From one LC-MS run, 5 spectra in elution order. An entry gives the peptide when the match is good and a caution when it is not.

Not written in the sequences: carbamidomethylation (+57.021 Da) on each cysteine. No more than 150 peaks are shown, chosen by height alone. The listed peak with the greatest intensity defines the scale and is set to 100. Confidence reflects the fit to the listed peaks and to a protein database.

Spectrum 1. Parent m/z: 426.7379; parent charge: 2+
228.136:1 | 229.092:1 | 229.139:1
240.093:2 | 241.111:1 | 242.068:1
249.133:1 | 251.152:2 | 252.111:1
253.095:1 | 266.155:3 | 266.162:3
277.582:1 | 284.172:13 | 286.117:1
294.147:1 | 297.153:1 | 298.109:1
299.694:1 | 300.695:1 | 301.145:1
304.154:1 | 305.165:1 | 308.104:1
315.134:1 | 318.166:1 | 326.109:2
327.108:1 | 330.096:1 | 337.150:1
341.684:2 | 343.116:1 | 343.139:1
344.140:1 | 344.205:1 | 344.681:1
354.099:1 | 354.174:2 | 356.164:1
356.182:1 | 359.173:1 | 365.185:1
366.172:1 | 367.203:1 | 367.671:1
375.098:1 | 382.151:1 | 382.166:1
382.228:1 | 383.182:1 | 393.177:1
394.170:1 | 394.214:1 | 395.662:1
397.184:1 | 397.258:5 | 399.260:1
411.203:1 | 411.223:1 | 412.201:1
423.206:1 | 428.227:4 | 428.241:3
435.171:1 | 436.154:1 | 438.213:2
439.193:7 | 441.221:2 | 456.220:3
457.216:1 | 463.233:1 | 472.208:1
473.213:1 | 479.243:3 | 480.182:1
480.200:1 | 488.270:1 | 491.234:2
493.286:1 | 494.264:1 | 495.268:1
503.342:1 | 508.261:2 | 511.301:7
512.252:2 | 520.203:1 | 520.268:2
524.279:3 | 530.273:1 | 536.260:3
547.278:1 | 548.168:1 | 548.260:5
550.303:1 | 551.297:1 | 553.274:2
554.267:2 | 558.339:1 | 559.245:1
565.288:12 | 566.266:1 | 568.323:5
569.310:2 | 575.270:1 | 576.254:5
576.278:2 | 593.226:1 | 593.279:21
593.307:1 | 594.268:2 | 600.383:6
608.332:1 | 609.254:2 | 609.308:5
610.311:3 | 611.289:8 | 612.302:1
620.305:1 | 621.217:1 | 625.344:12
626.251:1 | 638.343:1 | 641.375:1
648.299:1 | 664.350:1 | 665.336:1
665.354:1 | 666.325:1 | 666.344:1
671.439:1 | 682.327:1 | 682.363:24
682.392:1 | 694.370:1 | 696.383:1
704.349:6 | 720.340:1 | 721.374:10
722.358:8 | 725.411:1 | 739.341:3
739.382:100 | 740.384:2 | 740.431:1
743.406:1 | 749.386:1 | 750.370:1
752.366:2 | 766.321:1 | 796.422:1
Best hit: IGGGGNIHK
How sure: almost certain
Competing matches: n/a
Chemical formula: C36H61N13O11; Precursor mass error: -0.1 ppm
Explained peaks: 228.136 [b3+] | 229.092 [internal-GGN] | 251.152 [internal-IH] | 266.162 [y2-H2O+] | 284.172 [y2+] | 286.117 [internal-GGGN] | 341.684 [y7++] | 344.681 [b8-H2O++] | 397.258 [y3+] | 428.227 [a6+] | 438.213 [b6-H2O+] | 439.193 [b6-NH3+] | 456.220 [b6+] | 493.286 [y4-H2O+] | 511.301 [y4+] | 551.297 [b7-H2O+] | 568.323 [y5+] | 569.310 [b7+] | 625.344 [y6+] | 665.336 [y7-NH3+] | 682.363 [y7+] | 722.358 [y8-NH3+] | 739.382 [y8+] | 740.384 [y8+ isotope]

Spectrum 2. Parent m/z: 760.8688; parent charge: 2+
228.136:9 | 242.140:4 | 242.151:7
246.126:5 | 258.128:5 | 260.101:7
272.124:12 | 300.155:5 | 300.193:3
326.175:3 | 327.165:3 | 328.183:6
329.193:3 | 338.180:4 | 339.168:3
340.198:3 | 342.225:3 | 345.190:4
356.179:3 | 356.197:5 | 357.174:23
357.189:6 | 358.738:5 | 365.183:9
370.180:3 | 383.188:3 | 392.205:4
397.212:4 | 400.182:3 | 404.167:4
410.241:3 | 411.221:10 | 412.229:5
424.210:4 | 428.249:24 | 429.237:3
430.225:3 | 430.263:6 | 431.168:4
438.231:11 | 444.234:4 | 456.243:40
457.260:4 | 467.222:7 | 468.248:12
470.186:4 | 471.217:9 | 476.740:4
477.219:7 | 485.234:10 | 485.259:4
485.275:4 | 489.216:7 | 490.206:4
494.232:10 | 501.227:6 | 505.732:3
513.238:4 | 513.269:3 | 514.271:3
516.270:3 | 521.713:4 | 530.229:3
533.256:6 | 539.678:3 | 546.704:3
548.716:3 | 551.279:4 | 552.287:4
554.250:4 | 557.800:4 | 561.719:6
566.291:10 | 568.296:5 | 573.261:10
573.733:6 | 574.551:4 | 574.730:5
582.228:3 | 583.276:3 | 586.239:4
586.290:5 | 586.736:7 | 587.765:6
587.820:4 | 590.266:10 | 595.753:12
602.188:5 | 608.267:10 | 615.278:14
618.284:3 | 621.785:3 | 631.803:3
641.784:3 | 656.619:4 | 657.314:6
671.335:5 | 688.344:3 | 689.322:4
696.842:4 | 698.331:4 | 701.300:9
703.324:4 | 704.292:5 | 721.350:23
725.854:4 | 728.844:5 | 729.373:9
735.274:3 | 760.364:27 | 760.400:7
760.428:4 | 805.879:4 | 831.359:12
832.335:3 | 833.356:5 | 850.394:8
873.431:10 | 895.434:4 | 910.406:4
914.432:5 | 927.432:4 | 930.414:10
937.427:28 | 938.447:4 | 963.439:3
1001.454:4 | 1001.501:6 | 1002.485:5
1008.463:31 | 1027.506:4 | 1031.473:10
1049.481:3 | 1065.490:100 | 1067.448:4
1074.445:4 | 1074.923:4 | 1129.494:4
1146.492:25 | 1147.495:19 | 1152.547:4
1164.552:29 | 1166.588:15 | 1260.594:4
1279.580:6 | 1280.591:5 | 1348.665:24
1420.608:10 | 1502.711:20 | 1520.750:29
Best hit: GALDVGASEINEAM[+15.9949]K
How sure: almost certain
Competing matches: n/a
Chemical formula: C62H105N17O25S; Precursor mass error: +2.8 ppm
Explained peaks: 228.136 [internal-VGA] | 242.151 [b3+] | 272.124 [internal-DVG] | 300.155 [internal-ALD] | 328.183 [internal-LDV] | 339.168 [b4-H2O+] | 357.174 [b4+] | 365.183 [y3+] | 428.249 [a5+] | 430.225 [y4-CH4SO+] | 438.231 [b5-H2O+] | 456.243 [b5+] | 494.232 [y4+] | 513.269 [b6+] | 533.256 [y10++] | 566.291 [b7-H2O+] | 590.266 [y5-H2O+] | 608.267 [y5+] | 671.335 [b8+] | 696.842 [y13++] | 721.350 [y6+] | 833.356 [y7-NH3+] | 850.394 [y7+] | 873.431 [y8-CH4SO+] | 895.434 [b10-H2O+] | 937.427 [y8+] | 1008.463 [y9+] | 1027.506 [b11+] | 1065.490 [y10+] | 1164.552 [y11+] | 1279.580 [y12+] | 1280.591 [y12+ isotope]
Looks chimeric with: VCIDTVESGYM[+15.9949]TK [z=2] - 615.278 [y5+] | 831.359 [y7+] | 1031.473 [y9+] | 1146.492 [y10+]

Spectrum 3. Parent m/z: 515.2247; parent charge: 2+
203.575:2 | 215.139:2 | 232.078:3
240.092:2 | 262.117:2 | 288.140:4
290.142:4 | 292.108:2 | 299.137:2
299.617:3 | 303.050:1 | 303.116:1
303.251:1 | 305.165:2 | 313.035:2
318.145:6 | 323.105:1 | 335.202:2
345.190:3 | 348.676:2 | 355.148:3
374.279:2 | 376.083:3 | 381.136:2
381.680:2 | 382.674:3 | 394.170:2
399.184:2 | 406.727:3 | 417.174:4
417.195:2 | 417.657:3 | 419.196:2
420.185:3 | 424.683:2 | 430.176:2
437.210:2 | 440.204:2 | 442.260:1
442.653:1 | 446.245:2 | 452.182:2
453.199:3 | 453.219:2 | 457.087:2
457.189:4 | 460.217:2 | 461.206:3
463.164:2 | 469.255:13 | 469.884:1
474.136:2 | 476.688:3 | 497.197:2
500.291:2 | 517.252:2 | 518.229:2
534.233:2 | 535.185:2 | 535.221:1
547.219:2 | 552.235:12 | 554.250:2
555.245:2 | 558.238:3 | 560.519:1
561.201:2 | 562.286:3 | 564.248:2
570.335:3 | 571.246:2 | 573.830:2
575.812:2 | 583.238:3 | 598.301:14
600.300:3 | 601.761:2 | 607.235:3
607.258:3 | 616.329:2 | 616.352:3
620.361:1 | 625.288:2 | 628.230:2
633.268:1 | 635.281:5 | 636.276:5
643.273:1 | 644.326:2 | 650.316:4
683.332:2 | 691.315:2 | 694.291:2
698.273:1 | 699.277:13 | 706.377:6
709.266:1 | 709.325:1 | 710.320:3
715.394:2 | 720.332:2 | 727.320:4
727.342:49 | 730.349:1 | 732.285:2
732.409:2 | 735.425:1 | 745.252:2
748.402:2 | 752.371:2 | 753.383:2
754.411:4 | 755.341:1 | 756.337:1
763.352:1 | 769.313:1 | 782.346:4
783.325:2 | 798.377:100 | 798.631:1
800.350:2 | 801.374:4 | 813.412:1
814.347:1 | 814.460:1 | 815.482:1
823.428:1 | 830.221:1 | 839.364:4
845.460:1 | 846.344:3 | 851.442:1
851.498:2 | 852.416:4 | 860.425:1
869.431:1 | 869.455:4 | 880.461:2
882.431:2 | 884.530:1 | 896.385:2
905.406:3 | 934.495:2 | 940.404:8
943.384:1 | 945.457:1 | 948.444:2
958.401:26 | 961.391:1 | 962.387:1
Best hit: ACAEEFFR
How sure: almost certain
Competing matches: n/a
Chemical formula: C45H64N12O14S; Precursor mass error: -3.6 ppm
Explained peaks: 232.078 [b2+] | 303.116 [b3+] | 305.165 [y2-NH3+] | 469.255 [y3+] | 561.201 [b5+] | 598.301 [y4+] | 709.325 [y5-H2O+] | 710.320 [y5-NH3+] | 727.342 [y5+] | 798.377 [y6+] | 940.404 [y7-H2O+] | 958.401 [y7+]

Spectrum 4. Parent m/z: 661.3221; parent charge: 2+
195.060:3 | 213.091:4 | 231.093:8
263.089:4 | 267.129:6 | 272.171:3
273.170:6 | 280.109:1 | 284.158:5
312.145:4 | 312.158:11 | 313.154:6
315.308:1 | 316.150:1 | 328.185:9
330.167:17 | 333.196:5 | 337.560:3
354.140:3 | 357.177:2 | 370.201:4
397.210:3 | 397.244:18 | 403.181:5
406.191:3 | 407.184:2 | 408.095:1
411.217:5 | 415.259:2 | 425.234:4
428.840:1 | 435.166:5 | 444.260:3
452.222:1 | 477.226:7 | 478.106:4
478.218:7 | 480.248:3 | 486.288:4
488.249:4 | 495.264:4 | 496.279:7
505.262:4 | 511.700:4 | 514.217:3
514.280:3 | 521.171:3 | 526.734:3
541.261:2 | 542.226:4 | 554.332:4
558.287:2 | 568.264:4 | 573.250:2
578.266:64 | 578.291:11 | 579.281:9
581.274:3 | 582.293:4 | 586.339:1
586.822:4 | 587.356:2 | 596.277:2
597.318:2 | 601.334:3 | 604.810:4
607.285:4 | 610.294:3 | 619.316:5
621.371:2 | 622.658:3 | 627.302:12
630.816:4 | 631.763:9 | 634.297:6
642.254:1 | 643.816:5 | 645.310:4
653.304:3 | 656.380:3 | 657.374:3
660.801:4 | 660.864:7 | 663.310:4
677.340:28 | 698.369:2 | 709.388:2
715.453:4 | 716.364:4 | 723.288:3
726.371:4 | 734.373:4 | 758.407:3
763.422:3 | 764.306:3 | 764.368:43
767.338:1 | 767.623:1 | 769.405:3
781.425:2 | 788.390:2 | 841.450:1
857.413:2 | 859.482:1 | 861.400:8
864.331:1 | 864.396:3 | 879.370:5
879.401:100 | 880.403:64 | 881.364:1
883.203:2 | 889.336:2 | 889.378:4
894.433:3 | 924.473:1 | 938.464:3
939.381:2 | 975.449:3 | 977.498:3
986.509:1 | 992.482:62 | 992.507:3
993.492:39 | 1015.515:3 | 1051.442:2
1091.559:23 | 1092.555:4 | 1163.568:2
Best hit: ETVIDSVTAACR
How sure: almost certain
Competing matches: n/a
Chemical formula: C53H92N16O21S; Precursor mass error: -3.6 ppm
Explained peaks: 213.091 [b2-H2O+] | 312.158 [b3-H2O+] | 316.150 [internal-IDS] | 328.185 [internal-VID] | 330.167 [b3+] | 403.181 [internal-DSVT] | 406.191 [y3+] | 425.234 [b4-H2O+] | 477.226 [y4+] | 558.287 [b5+] | 578.266 [y5+] | 627.302 [b6-H2O+] | 645.310 [b6+] | 677.340 [y6+] | 726.371 [b7-H2O+] | 764.368 [y7+] | 861.400 [y8-H2O+] | 879.401 [y8+] | 880.403 [y8+ isotope] | 975.449 [y9-NH3+] | 992.482 [y9+] | 993.492 [y9+ isotope] | 1091.559 [y10+] | 1092.555 [y10+ isotope]

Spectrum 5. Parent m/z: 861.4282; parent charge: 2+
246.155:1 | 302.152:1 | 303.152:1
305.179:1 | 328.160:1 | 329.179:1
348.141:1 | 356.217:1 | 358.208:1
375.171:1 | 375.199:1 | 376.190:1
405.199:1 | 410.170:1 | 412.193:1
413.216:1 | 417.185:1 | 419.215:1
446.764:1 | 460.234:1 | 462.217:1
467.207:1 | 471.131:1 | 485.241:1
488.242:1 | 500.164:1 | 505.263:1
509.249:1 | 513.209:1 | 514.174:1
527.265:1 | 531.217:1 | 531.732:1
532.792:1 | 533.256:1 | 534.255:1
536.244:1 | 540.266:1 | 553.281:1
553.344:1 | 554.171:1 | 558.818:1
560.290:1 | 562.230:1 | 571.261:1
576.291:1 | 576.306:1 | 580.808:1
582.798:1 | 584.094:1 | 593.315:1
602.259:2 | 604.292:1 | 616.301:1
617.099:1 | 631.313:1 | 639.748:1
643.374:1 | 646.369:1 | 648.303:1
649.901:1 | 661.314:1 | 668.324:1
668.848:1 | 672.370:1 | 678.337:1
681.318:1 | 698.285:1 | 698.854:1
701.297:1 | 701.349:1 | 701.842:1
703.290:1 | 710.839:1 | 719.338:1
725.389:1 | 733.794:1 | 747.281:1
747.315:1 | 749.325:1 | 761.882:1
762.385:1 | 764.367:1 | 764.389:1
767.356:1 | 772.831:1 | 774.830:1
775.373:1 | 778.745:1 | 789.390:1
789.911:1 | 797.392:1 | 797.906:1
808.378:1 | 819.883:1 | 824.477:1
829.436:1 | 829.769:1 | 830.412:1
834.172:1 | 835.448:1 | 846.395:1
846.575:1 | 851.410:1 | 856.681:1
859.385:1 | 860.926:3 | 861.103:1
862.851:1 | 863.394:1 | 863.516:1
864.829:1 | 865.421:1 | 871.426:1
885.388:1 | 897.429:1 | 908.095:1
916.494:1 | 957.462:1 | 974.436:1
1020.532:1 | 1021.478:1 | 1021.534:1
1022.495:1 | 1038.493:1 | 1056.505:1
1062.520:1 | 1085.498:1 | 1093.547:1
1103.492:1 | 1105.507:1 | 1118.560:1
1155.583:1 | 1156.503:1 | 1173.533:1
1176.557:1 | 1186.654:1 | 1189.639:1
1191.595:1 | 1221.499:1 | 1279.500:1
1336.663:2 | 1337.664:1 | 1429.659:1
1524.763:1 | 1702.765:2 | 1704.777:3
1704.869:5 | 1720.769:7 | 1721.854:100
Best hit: GAAWFAGFGRPNNAGTK
How sure: about even
Competing matches: n/a
Explained peaks: 305.179 [y3+] | 358.208 [y4-H2O+] | 533.256 [b5+] | 576.291 [a6+] | 604.292 [b6+] | 661.314 [b7+] | 668.848 [y13++] | 701.349 [y7+] | 761.882 [y14++] | 762.385 [y14++ isotope] | 797.392 [y15++] | 808.378 [b8+] | 1118.560 [b11+] | 1336.663 [y13+] | 1337.664 [y13+ isotope] | 1721.854 [precursor+]

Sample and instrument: This one is from Caulobacter vibrioides NA1000. Recorded for this sample: strain: NA1000; medium: PYE. The peptides result from digestion with trypsin. Acquisition instrument: timsTOF Pro.